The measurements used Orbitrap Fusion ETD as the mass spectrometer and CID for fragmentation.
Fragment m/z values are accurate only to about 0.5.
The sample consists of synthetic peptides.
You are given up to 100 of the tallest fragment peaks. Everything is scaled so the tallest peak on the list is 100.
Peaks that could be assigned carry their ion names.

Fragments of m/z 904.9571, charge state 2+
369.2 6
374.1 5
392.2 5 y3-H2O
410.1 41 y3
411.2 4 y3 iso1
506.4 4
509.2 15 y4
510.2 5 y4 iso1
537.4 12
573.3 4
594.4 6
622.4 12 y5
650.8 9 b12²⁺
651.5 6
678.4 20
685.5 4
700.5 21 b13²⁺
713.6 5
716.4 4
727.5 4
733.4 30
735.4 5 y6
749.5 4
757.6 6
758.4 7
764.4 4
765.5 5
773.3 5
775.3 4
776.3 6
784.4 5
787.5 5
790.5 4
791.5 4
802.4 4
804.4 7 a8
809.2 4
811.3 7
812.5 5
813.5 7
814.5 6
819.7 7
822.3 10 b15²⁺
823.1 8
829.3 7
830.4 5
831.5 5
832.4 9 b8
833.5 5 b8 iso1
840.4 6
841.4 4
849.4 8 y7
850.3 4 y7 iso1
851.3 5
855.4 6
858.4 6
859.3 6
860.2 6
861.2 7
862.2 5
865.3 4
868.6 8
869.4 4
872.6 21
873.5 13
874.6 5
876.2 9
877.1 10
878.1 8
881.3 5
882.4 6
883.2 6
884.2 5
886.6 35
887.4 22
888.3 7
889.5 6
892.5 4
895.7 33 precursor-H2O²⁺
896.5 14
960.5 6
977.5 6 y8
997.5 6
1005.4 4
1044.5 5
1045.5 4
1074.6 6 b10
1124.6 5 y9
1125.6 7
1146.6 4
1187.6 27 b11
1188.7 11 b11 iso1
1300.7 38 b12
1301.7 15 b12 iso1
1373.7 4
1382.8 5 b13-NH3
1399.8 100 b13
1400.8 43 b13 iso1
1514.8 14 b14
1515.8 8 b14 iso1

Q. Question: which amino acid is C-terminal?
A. M, that is, methionine.

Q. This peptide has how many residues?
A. Length: 16 residues.

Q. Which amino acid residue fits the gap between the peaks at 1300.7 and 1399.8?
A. Taking the difference yields 99.1, in agreement with valine (V), residue mass 99.1.

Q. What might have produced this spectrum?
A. AVVESQAFKNILVDEM[Oxidation]
Chance of being right: 0.99
Competing matches: nothing close

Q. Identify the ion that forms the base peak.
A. Peak m/z 1399.8 -> b13: the first 13 residues (AVVESQAFKNILV), charge 1+.

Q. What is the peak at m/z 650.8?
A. Assignment for m/z 650.8: b12²⁺, i.e. the first 12 residues (AVVESQAFKNIL), charge 2+.

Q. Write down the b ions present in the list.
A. b8, b10, b11, b12, b13, b14 and b15.